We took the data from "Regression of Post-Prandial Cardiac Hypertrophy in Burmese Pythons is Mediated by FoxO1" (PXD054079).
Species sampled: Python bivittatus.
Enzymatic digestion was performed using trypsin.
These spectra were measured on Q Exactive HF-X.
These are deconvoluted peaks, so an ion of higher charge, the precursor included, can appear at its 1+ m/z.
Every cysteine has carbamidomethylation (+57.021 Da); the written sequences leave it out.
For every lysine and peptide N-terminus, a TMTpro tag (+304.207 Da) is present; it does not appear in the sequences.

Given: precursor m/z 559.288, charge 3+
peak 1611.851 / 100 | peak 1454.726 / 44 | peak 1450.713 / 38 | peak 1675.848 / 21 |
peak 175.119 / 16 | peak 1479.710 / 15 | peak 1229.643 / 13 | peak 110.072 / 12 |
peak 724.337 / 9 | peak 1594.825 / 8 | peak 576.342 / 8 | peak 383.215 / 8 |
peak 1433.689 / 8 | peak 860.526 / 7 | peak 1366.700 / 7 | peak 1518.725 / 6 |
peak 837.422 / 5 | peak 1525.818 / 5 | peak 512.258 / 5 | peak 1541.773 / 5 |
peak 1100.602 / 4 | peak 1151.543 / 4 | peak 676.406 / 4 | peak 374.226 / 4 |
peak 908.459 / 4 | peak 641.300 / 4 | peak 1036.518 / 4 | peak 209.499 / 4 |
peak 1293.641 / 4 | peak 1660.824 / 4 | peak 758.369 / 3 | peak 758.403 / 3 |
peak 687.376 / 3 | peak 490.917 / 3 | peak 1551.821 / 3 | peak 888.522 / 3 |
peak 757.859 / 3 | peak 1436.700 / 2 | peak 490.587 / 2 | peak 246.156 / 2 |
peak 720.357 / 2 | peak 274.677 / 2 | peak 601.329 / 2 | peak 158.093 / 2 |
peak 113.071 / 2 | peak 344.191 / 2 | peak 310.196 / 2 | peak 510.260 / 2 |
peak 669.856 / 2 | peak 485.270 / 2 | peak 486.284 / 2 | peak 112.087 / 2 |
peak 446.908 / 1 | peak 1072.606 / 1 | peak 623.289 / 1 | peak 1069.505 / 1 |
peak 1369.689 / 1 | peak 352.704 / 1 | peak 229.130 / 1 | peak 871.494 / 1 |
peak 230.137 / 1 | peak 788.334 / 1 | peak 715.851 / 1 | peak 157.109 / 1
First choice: RDQALM(+15.99)EEHAR
Match confidence: 0.99
Molecular formula: C62[13C]7H115N21[15N]2O23S
Cleavages seen: 8 of 10
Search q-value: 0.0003
Protein match: Alpha-actinin-1 isoform X4 (ACTN1, A0A9F2QB36)
Protein's organism: Python bivittatus
Precursor neutral mass: 1674.842 Da
Order taken from the database: R1-D2, A4-L5
Assignments: {"y1": 175.119, "y2": 246.156, "y3": 383.215, "y4": 512.258, "y5": 641.300, "y6": 788.334, "b2": 576.342, "b3(2+)": 352.704, "b5": 888.522, "b8": 1293.641, "b9(2+)": 715.851, "y1-H2O": 157.109, "y1-NH3": 158.093, "y2-NH3": 229.130, "y5-H2O": 623.289, "y6-CH4SO": 724.337, "y7-CH4SO": 837.422, "y8-CH4SO": 908.459, "y9-CH4SO": 1036.518, "y10-CH4SO": 1151.543, "b3-NH3": 687.376, "b3-NH3(2+)": 344.191, "b5-NH3": 871.494, "b7-CH4SO": 1100.602, "b8-CH4SO": 1229.643, "b9-CH4SO": 1366.700, "a3": 676.406, "a5": 860.526, "p": 1675.848, "imm(H)": 110.072, "imm(R-NH3)": 112.087}